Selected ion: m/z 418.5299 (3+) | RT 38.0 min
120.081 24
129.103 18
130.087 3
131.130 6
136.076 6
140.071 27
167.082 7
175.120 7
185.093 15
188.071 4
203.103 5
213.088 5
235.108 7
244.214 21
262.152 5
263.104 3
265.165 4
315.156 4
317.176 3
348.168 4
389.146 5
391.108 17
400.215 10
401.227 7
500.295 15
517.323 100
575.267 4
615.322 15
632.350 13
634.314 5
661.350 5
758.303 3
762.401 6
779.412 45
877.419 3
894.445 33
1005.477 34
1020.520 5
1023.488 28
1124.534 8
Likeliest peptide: ETEDFDVRSR [0.99]
Formula: C51H80N16O21
Calculated mass: 1252.5684 Da
Precursor error: -0.4 ppm
Matched intensity: 66%
Bonds covered: 8 of 9
Source protein: Catenin alpha-1 (CTNNA1, P35221)
Assignments: [(517.323, "y4"), (779.412, "y6"), (1005.477, "y8-H2O"), (894.445, "y7"), (1023.488, "y8"), (120.081, "immonium F"), (500.295, "y4-NH3"), (615.322, "y5-NH3"), (632.350, "y5"), (1124.534, "y9"), (235.108, "DF-CO internal"), (401.227, "y3-NH3"), (175.120, "y1"), (213.088, "b2-H2O"), (203.103, "a2"), (262.152, "y2"), (877.419, "y7-NH3"), (263.104, "DF internal")]

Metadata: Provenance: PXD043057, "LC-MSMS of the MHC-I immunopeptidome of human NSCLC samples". The sample was sourced from Homo sapiens. Sample details: material: lung tumor tissue; clinical group: non-small cell lung carcinoma; extract: MHC class I immunoprecipitation (W6/32), eluted peptides. No enzymatic digestion preceded the measurement of these peptides. Data acquired on orbitrap.